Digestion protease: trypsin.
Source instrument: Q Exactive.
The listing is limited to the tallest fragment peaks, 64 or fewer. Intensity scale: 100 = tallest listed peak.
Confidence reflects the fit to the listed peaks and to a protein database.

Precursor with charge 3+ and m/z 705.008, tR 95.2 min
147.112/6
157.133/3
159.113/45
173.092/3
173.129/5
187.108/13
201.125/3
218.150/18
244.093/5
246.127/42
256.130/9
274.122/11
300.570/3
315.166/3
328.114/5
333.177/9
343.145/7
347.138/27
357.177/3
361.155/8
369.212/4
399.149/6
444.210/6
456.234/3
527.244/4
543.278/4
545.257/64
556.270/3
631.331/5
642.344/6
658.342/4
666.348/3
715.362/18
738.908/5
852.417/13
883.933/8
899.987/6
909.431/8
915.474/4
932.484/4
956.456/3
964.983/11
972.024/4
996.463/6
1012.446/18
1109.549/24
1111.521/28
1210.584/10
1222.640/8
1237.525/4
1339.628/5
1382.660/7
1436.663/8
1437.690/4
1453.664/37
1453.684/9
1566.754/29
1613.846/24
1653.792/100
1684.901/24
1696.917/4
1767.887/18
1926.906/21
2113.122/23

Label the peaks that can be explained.
y1 = 147.112, y2 = 218.150, y3 = 333.177, y5 = 545.257, y6 = 658.342, y7 = 715.362, y8 = 852.417, y9 = 1012.446, y10 = 1111.521, y10 2+ = 556.270, y11 = 1210.584, y12 = 1339.628, y13 = 1453.664, y14 = 1566.754, y15 = 1653.792, y16 2+ = 883.933, y17 = 1926.906, b2 = 187.108, b3 = 347.138, y2-NH3 = 201.125, y3-H2O = 315.166, y5-H2O = 527.244, y13-NH3 = 1436.663, a2 = 159.113, int(NE) = 244.093, int(C[Carbamidomethyl]I-CO) = 246.127, int(C[Carbamidomethyl]I) = 274.122, int(PDD) = 328.114, int(C[Carbamidomethyl]IS-H2O) = 343.145, int(INE) = 357.177, int(C[Carbamidomethyl]IS) = 361.155, int(PDDA) = 399.149, int(SINE) = 444.210

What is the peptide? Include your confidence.
SVC[Carbamidomethyl]ISINEVVC[Carbamidomethyl]HGIPDDAK
Conf.: 99%